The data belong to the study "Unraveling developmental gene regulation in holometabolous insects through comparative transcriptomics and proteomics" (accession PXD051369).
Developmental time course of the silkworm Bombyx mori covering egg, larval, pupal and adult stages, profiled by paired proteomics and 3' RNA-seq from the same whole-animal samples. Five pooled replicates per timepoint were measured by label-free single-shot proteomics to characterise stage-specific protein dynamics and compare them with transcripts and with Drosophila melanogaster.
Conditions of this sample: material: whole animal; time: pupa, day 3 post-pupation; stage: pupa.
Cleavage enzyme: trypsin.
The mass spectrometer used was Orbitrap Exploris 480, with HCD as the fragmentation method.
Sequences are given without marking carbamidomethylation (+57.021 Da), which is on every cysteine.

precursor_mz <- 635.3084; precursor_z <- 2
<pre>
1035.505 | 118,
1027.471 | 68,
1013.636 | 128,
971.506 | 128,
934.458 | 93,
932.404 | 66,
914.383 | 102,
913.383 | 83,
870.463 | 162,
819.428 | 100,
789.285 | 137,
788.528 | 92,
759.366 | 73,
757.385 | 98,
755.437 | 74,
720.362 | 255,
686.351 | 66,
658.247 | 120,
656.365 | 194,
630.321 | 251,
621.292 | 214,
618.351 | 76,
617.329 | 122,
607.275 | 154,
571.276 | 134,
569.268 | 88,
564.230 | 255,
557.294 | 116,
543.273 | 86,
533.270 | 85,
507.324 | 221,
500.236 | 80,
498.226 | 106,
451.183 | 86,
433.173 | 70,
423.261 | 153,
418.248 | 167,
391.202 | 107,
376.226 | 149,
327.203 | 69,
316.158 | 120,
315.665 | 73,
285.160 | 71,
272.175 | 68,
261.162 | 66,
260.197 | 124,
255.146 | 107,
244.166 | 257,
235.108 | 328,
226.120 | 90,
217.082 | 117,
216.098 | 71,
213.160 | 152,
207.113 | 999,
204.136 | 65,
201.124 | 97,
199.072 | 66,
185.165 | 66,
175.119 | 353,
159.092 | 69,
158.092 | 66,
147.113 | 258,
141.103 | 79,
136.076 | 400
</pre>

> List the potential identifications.
1) SFTDVVTEM(ox)PK (99%)

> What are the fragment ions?
a2 207.113; b2 235.108; y1 147.113; y2 244.166; y6 720.362; y5 621.292; y6-CH4SO 656.365; y8-CH4SO 870.463; y9-CH4SO 971.506; y9 1035.505; y5-CH4SO 557.294; y3 391.202; y7 819.428; y8 934.458; b4 451.183; y7-CH4SO 755.437; b4-H2O 433.173; y3-CH4SO 327.203

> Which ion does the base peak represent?
m/z 207.113, ion a2, the first 2 residues (SF), charge 1+, minus CO.

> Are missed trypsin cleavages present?
No.

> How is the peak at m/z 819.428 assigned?
Peak m/z 819.428 -> y7: the last 7 residues (VVTEMPK), charge 1+.